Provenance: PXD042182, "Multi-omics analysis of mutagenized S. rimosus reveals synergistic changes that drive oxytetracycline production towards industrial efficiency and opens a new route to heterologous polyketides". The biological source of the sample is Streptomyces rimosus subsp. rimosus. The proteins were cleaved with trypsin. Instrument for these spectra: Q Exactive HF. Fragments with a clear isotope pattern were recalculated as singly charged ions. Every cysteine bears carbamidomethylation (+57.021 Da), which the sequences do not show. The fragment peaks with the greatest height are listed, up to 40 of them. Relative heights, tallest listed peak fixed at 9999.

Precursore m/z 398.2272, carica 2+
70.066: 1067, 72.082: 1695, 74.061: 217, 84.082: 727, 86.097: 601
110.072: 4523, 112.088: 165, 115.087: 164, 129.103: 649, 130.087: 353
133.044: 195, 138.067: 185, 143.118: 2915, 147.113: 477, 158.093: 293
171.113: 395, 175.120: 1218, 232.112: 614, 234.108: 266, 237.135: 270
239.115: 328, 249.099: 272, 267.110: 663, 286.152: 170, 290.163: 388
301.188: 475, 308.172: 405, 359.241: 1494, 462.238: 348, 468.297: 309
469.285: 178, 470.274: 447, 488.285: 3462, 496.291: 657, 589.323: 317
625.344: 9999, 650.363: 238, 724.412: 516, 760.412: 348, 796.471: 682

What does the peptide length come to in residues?
7 residues.

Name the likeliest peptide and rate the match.
AVHEALR (98%)

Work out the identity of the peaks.
m/z 625.344: y5
m/z 110.072: immonium H
m/z 488.285: y4
m/z 143.118: a2
m/z 72.082: immonium V
m/z 359.241: y3
m/z 175.120: y1
m/z 267.110: int(HE)
m/z 86.097: immonium L/I
m/z 724.412: y6
m/z 470.274: y4-H2O
m/z 308.172: b3
m/z 171.113: b2
m/z 290.163: b3-H2O
m/z 239.115: int(HE-CO)
m/z 158.093: y1-NH3
m/z 249.099: int(HE-H2O)
m/z 237.135: int(VH)
m/z 112.088: immonium R-NH3